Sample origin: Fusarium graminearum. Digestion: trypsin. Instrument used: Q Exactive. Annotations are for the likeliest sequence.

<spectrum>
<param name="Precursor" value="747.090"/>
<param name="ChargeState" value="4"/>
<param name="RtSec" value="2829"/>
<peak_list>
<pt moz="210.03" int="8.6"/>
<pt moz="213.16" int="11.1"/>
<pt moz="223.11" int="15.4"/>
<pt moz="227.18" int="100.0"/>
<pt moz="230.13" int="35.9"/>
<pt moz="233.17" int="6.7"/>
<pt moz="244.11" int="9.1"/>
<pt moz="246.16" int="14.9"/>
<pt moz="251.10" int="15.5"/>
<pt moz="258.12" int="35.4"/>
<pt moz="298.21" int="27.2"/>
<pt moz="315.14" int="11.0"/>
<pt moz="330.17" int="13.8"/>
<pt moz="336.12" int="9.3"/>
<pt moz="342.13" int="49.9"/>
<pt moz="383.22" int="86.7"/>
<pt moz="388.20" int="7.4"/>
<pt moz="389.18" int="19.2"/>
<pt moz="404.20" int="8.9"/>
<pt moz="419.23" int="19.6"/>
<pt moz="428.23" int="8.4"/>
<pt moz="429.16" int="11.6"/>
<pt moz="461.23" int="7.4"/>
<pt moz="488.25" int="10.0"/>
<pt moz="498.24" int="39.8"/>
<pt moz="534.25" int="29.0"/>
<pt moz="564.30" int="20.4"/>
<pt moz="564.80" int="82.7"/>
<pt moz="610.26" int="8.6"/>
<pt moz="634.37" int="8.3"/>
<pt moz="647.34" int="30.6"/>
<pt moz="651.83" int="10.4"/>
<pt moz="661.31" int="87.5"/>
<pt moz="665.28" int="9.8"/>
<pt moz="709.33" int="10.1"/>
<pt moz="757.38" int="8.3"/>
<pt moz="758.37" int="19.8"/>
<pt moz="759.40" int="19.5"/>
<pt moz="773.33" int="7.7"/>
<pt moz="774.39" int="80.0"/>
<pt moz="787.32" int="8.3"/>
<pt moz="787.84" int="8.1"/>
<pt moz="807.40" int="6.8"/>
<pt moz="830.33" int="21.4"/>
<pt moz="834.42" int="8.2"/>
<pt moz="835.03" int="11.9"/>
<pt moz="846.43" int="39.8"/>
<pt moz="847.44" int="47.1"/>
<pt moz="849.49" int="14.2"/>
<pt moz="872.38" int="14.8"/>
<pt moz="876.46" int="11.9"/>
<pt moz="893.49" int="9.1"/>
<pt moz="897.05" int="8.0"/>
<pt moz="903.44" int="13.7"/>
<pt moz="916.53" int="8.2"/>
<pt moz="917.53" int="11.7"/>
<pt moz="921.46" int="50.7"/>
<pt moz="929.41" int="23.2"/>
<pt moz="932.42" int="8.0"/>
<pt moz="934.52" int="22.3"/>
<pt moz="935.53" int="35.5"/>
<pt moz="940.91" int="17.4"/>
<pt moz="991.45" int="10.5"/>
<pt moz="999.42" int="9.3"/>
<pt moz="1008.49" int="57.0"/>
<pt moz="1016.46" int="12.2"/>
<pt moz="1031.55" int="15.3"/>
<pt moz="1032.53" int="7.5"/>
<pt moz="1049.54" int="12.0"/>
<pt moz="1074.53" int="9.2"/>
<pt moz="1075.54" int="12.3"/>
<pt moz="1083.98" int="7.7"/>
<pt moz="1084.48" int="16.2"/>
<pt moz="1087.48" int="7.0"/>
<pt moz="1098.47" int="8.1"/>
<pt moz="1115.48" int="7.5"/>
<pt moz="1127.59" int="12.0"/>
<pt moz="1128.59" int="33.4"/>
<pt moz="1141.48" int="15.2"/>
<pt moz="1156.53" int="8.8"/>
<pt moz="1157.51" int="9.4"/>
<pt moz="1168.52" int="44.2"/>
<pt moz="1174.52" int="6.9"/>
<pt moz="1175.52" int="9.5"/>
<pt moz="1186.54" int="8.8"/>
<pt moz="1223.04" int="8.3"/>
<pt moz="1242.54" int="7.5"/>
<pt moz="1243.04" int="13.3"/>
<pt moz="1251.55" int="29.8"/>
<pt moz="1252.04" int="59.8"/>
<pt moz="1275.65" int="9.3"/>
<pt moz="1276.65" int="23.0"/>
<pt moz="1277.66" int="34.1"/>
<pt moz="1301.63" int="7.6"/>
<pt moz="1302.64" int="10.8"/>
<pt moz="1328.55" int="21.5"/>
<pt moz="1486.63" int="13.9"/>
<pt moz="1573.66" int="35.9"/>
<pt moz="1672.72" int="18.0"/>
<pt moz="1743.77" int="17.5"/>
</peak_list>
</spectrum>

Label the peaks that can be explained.
246.16 y2 +AR
383.22 y3 +H
498.24 y4 +D
661.31 y5 +Y
774.39 y6 +L
921.46 y7 +F
461.23 y7²⁺
1008.49 y8 +S
1168.52 y9 +C(+57.02)
1328.55 y10 +C(+57.02)
1486.63 y12 +GT
1573.66 y13 +S
1672.72 y14 +V
1743.77 y15 +A
872.38 y15²⁺
940.91 y16²⁺ +H
991.45 y17²⁺ +T
1083.98 y19²⁺ +AN
1141.48 y20²⁺ +D
227.18 b2 +IL
298.21 b3 +A
903.44 y7-H2O
1242.54 y22-H2O²⁺
230.13 internal AW-CO
244.11 internal WG
258.12 internal AW
336.12 internal GYD
1084.48 y19²⁺ iso1
1243.04 y22-H2O²⁺ iso1

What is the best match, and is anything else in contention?
- ILAWGYDANTHAVSGTC(+57.02)C(+57.02)SFLYDHAR: 0.99

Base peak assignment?
The peak at m/z 227.18 is the ion b2, which here means the first 2 residues (IL), charge 1+.

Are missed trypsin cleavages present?
None.